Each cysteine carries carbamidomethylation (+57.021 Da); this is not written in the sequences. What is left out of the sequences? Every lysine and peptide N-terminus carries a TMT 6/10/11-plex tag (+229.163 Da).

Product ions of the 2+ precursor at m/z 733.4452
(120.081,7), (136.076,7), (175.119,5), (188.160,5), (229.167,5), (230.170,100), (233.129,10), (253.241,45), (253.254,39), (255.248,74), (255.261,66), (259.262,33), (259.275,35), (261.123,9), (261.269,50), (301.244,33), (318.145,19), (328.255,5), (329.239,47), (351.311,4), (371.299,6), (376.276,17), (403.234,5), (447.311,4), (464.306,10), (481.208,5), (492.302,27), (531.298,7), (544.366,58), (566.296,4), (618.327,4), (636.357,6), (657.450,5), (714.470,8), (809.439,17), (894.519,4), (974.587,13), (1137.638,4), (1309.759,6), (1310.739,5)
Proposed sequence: VYPYGLPAK (prob. 0.99)
PTMs: only the fixed ones | Error: +0.8 ppm | Matched intensity: 45% | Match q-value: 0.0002 | Observed mass: 1464.876 Da
Fragment ions: Imm-Y = 136.08, tag ion = 230.17, a1 = 301.24, PYG internal = 318.15, b1 = 329.24, y1 = 376.28, y2 = 447.31, a2 = 464.31, YPYG internal = 481.21, b2 = 492.30, y3 = 544.37, y4 = 657.45, y5 = 714.47, b5 = 809.44, y7 = 974.59

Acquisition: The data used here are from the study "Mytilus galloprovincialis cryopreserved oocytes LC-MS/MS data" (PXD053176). Taxon: Mytilus galloprovincialis. The sample: material: oocytes; multiplexed conditions: seawater control, DMSO 1.5 M, ethylene glycol 1.5 M, each cryoprotectant with flash freezing or monitored slow freezing; fraction: 6. The proteins had been digested by trypsin. Spectra from LTQ Orbitrap Elite.